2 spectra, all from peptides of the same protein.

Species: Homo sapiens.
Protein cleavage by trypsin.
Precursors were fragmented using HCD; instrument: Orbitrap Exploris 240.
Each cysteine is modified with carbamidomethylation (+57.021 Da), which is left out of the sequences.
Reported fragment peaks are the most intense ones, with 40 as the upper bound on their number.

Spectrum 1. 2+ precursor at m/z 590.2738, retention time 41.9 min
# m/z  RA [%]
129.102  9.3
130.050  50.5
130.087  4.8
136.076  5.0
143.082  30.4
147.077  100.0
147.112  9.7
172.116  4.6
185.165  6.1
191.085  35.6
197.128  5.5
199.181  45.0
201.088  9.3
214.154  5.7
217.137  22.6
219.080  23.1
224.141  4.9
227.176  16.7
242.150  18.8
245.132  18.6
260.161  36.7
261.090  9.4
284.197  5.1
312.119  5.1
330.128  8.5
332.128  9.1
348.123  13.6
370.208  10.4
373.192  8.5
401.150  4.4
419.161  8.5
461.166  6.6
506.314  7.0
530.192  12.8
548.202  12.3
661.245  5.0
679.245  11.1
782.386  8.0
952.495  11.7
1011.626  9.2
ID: SMEAEMIQLQ
How sure: very high
Close rivals: none
Peak identities:
147.077	y1
260.161	y2
219.080	b2
348.123	b3
419.161	b4
548.202	b5
679.245	b6
130.050	y1-NH3
242.150	y2-H2O
370.208	y3-H2O
401.150	b4-H2O
530.192	b5-H2O
191.085	a2
201.088	internal EA
217.137	internal MI-CO
245.132	internal MI
261.090	internal ME
312.119	internal EAE-H2O
330.128	internal EAE
332.128	internal MEA
373.192	internal MIQ

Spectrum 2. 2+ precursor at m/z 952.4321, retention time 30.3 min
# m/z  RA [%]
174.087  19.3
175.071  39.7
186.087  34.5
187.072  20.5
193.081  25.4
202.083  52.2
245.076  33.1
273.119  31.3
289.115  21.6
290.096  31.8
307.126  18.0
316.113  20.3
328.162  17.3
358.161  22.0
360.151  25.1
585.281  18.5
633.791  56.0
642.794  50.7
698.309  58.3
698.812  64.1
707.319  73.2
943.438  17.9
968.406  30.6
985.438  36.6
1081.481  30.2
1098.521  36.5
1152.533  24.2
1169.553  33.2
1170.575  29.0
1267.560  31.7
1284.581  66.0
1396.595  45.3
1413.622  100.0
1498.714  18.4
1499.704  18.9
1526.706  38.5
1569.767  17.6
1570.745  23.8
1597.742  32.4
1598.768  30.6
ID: QAQQERDELADEIANSS
How sure: very high
Close rivals: none
Peak identities:
193.081	y2
307.126	y3
328.162	b3
985.438	b8
1098.521	b9
1169.553	b10
585.281	b10²⁺
1284.581	b11
642.794	b11²⁺
1413.622	b12
707.319	b12²⁺
1526.706	b13
1597.742	b14
175.071	y2-H2O
289.115	y3-H2O
290.096	y3-NH3
360.151	y4-H2O
968.406	b8-NH3
1081.481	b9-NH3
1152.533	b10-NH3
1267.560	b11-NH3
633.791	b11-H2O²⁺
1396.595	b12-NH3
698.309	b12-H2O²⁺
1498.714	a13
943.438	precursor-H2O²⁺
174.087	internal NS-CO
186.087	internal AN
187.072	internal AD
202.083	internal NS
245.076	internal DE
273.119	internal ANS
316.113	internal ADE
358.161	internal DEL
698.812	b12-H2O²⁺ isotope

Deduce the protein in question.
Myosin-9 (MYH9, P35579).